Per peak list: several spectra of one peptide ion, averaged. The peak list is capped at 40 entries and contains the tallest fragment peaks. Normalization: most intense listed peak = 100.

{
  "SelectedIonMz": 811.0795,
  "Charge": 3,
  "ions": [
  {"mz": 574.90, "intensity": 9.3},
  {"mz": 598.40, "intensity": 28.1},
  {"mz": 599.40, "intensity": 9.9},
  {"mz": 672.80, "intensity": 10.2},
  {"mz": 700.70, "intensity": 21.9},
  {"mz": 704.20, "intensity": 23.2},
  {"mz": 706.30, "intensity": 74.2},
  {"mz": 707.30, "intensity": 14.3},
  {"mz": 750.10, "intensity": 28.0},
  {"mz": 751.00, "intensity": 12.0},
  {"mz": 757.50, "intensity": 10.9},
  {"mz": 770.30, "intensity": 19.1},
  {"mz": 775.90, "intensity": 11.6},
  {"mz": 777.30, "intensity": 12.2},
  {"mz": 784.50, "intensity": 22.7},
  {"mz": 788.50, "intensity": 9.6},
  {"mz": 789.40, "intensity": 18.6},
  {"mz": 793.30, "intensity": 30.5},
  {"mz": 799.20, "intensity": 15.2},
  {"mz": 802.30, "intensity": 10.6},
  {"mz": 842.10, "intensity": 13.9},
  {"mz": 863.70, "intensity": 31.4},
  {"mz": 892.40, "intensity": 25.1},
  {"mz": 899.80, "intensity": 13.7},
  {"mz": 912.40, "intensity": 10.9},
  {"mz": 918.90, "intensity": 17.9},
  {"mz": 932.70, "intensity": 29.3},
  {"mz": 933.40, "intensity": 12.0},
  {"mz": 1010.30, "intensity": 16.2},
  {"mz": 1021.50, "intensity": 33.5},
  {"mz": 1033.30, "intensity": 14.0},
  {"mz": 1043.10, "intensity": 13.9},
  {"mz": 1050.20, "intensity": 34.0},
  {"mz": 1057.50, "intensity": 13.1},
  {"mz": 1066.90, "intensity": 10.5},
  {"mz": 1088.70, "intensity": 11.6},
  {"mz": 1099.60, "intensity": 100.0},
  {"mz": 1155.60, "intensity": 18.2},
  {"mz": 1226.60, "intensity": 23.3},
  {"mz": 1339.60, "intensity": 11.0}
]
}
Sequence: GAEQLVSELDLALAEDAPEFVSK
Match probability: 0.90
Modifications: none
Molecular formula: C107H171N25O39
Matched intensity: 51%
Interpreted peaks:
  1099.60 b21²⁺
  706.30 y6
  1050.20 b20²⁺
  1021.50 y9
  863.70 b17²⁺
  598.40 b6
  892.40 y8
  1226.60 b12
  770.30 b15²⁺
  1155.60 b11
  707.30 y6 isotope
  777.30 y7
  1339.60 b13
  599.40 b6 isotope

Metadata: The sample derives from Schizosaccharomyces pombe. Fragmentation type: CID. Fragment tolerance: 0.5 m/z.